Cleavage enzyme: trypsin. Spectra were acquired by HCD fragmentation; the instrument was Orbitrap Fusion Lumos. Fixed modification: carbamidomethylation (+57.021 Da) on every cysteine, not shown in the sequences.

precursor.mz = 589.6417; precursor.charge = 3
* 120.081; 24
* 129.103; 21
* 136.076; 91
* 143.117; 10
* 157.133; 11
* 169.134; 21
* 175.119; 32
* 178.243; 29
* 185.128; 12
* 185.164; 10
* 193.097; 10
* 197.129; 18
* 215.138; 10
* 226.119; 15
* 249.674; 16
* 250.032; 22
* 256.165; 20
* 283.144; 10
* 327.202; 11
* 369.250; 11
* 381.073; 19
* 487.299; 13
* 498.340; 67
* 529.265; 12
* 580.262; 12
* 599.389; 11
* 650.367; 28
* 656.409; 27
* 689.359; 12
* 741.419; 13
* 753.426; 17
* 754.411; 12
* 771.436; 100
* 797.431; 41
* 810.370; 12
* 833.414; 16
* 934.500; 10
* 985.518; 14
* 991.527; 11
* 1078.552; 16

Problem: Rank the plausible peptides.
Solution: DKFQAVSGYDGTPLLR
Confidence: 0.99

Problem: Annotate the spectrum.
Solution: imm. F (120.08), imm. Y (136.08), y1 (175.12), b2-H2O (226.12), y4 2+ (249.67), y4 (498.34), y5 (599.39), y6 (656.41), b6 (689.36), y7-H2O (753.43), y7-NH3 (754.41), y7 (771.44), b8 (833.41), y8 (934.50), y9 (991.53), y10 (1078.55)

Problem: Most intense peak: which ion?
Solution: The peak at m/z 771.436 is y7: the last 7 residues (DGTPLLR), charge 1+.

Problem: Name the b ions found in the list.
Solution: b6 and b8.

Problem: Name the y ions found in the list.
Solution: y1, y4, y5, y6, y7, y8, y9 and y10.